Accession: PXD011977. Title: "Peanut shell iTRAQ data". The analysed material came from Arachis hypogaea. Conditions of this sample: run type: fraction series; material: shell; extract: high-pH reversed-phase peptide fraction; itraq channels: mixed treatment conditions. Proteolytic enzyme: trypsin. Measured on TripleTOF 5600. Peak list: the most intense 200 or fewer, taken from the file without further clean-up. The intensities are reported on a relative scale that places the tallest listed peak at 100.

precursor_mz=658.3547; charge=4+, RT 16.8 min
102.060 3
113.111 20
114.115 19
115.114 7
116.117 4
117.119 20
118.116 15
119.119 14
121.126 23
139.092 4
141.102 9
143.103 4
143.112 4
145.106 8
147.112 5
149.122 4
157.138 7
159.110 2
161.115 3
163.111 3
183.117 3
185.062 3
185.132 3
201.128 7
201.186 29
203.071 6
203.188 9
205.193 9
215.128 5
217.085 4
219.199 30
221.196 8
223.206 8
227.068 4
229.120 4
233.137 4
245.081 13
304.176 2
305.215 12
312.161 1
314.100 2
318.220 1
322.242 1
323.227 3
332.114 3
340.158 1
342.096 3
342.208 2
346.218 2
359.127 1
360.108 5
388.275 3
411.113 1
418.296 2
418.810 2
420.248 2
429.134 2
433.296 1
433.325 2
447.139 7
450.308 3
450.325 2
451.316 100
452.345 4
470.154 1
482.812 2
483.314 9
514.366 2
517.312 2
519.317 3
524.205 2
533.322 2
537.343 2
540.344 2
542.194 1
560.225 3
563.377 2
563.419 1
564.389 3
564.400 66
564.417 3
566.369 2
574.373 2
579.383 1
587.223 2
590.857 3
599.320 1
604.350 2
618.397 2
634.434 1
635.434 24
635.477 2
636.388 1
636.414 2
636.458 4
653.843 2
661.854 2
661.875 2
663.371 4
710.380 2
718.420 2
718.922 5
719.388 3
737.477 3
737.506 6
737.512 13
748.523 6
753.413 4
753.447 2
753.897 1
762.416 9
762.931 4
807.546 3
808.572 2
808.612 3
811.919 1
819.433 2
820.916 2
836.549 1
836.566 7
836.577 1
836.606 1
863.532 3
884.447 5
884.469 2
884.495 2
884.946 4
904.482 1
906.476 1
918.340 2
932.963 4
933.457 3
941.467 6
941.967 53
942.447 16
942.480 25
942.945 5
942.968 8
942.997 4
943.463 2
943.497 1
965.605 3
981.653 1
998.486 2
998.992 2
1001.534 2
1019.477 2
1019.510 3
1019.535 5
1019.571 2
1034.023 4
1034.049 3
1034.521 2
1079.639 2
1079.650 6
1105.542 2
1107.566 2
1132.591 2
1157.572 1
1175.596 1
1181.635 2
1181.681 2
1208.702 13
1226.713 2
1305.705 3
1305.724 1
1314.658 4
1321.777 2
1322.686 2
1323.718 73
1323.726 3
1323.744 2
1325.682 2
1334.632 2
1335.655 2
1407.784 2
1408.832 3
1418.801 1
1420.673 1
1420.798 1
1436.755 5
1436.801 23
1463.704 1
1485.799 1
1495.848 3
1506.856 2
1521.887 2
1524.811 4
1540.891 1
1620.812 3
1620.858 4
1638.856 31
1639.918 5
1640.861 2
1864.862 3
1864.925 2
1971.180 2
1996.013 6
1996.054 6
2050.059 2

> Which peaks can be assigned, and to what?
451.32,y1 +K[+304.2054]
564.40,y2 +L
635.43,y3 +A
318.22,y3²⁺
748.52,y4 +L
863.53,y5 +D
737.51,b1 +[+304.2054]-K[+304.2054]
836.57,b2 +V
965.61,b3 +E
483.31,b3²⁺
1079.65,b4 +N
1208.70,b5 +E
1323.73,b6 +D
1436.80,b7 +L
718.92,b7²⁺
762.42,b8²⁺ +S
1638.86,b9 +D
884.45,b10²⁺ +E
941.97,b11²⁺ +D
1996.01,b12 +L
1034.05,b13²⁺ +A
618.40,y3-NH3
1305.71,b6-H2O
653.84,b6-NH3²⁺
1418.80,b7-H2O
753.41,b8-H2O²⁺
753.90,b8-NH3²⁺
1620.86,b9-H2O
1864.93,b11-H2O
932.96,b11-H2O²⁺
2050.06,b13-NH3
808.57,a2
113.11,reporter
114.12,reporter
115.11,reporter
116.12,reporter
117.12,reporter
118.12,reporter
119.12,reporter
884.95,b10²⁺ 13C
933.46,b11-H2O²⁺ 13C

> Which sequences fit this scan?
  [+304.2054]-K[+304.2054]VENEDLSDEDLALK[+304.2054] | 99%

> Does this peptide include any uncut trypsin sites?
The missed-cleavage count is 1, with no cut after K1.